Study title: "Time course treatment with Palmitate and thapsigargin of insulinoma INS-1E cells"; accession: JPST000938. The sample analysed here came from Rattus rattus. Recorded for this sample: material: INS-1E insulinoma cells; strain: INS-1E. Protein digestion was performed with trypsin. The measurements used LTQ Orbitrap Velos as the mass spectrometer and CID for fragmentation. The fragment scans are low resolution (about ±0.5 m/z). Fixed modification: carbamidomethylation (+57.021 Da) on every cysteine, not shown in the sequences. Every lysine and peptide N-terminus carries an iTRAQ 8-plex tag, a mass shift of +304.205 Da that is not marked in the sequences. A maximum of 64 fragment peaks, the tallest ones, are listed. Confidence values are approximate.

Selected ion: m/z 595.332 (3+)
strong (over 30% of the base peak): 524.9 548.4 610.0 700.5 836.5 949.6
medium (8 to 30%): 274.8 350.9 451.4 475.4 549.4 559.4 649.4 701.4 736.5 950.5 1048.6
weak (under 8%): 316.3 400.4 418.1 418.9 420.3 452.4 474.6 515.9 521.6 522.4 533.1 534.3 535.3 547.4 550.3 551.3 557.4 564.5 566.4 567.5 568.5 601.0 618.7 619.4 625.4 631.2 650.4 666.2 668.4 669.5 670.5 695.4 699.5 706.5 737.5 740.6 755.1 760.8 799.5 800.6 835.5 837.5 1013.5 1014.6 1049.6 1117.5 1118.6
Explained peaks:
m/z 274.8: y2++
m/z 451.4: y1+
m/z 452.4: y1+ M+1
m/z 524.9: b7++
m/z 548.4: y2+
m/z 549.4: y2+ M+1
m/z 610.0: b9-H2O++
m/z 625.4: y9++
m/z 649.4: y3+
m/z 736.5: y4+
m/z 737.5: y4+ M+1
m/z 835.5: y5+
m/z 836.5: b5+
m/z 837.5: b5+ M+1
m/z 949.6: b6+
m/z 950.5: b6+ M+1
m/z 1048.6: b7+
m/z 1049.6: b7+ M+1
Possible sequences:
1. TEDGEIVSTPK (confidence 99%)
Modifications: only the fixed ones
Chemical formula: C63[13C]14H130N18[15N]2O27
Cleavages seen: 7 of 10
Residues the ladder does not order: T1-E2, D3-E5